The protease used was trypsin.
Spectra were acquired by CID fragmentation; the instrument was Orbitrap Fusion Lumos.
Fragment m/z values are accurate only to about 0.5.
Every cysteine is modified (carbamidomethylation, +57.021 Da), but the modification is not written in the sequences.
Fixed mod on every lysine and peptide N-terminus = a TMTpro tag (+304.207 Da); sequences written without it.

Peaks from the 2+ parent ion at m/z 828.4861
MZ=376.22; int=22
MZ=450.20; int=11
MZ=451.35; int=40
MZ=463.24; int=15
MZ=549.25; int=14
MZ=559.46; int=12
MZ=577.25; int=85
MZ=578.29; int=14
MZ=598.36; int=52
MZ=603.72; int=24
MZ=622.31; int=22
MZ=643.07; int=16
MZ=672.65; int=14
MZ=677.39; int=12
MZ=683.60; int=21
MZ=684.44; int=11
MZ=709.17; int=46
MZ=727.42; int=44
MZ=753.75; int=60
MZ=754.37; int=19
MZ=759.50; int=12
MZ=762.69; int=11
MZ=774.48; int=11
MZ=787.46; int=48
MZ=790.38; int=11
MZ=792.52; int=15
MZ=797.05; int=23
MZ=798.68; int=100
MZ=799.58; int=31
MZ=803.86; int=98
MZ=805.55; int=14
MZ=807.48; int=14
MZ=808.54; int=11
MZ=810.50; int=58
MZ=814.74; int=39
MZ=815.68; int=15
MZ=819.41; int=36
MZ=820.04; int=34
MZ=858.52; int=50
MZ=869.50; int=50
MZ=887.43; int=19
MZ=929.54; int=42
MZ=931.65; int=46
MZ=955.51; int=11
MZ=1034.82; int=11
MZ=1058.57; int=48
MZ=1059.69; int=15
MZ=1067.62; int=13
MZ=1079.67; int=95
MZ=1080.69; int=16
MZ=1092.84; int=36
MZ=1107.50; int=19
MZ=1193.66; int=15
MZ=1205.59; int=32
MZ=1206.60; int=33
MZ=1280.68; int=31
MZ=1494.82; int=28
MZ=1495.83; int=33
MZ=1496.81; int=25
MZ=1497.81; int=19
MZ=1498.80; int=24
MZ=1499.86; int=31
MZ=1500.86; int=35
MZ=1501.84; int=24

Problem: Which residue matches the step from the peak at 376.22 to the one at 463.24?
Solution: The interval measures 87.02 and matches serine (S), residue mass 87.03.

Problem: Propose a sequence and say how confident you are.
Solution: ASNPLAAEFK, probability 0.99

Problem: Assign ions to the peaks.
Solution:
451.35 → y1
598.36 → y2
727.42 → y3
869.50 → y5
1079.67 → y7
1193.66 → y8
1280.68 → y9
376.22 → b1
463.24 → b2
577.25 → b3
787.46 → b5
858.52 → b6
929.54 → b7
1058.57 → b8
1205.59 → b9
559.46 → b3-H2O
549.25 → a3
759.50 → a5
819.41 → precursor-H2O(2+)
578.29 → b3 isotope
1059.69 → b8 isotope
1080.69 → y7 isotope

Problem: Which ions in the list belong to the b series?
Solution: b1, b2, b3, b5, b6, b7, b8 and b9.